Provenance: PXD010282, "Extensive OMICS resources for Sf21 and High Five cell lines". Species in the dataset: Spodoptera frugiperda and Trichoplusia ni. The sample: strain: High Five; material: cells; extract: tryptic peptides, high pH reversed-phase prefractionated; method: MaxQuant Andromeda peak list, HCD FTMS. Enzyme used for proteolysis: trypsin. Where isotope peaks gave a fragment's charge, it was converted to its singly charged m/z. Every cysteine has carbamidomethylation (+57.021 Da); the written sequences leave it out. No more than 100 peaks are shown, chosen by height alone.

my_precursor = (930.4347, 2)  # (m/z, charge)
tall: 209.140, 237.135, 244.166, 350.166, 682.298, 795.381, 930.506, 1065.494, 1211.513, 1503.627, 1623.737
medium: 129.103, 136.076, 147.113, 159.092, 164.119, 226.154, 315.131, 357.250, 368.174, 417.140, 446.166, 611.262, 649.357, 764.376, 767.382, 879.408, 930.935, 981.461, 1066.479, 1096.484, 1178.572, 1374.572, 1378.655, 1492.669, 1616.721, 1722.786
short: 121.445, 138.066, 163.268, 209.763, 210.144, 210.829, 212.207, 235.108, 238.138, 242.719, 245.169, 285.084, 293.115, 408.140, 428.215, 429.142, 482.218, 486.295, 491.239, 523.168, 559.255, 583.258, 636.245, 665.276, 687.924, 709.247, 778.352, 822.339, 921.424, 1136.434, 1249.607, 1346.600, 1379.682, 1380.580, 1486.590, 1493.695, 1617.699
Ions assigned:
- y1 +K, 147.113
- y2 +P, 244.166
- y3 +L, 357.250
- y4 +E, 486.295
- y5 +Y, 649.357
- y6 +D, 764.376
- y7 +D, 879.408
- y8 +W, 1065.494
- y9 +L, 1178.572
- y10 +A, 1249.607
- y11 +E, 1378.655
- y13 +MN, 1623.737
- y14 +V, 1722.786
- b2 +HV, 237.135
- b3 +M, 368.174
- b4 +N, 482.218
- b5 +E, 611.262
- b6 +A, 682.298
- b7 +L, 795.381
- b8 +W, 981.461
- b8^2, 491.239
- b9 +D, 1096.484
- b10 +D, 1211.513
- b11 +Y, 1374.572
- b12 +E, 1503.627
- b13 +L, 1616.721
- y1-H2O, 129.103
- y2-H2O, 226.154
- b3-H2O, 350.166
- b6-NH3, 665.276
- b7-NH3, 778.352
- b12-NH3, 1486.590
- a2, 209.140
- a7, 767.382
- p-H2O^2, 921.424
- internal YE, 293.115
- internal NEA, 315.131
- internal DYE, 408.140
- internal WDD, 417.140
- internal NEAL, 428.215
- internal DDYE, 523.168
- imm Y, 136.076
- imm W, 159.092
- a2+i, 210.144
- b2+i, 238.138
- y2+i, 245.169
Plausible peptides:
#1 HVMNEALWDDYELPK, probability 99%
Elemental formula: C84H122N20O26S; Error: -0.6 ppm; Bonds covered: 14 of 14; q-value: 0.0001; Protein match: Probable RNA-binding protein EIF1AD (LOC113491798, A0A7E5V917); Species: Trichoplusia ni; Precursor neutral mass: 1858.855 Da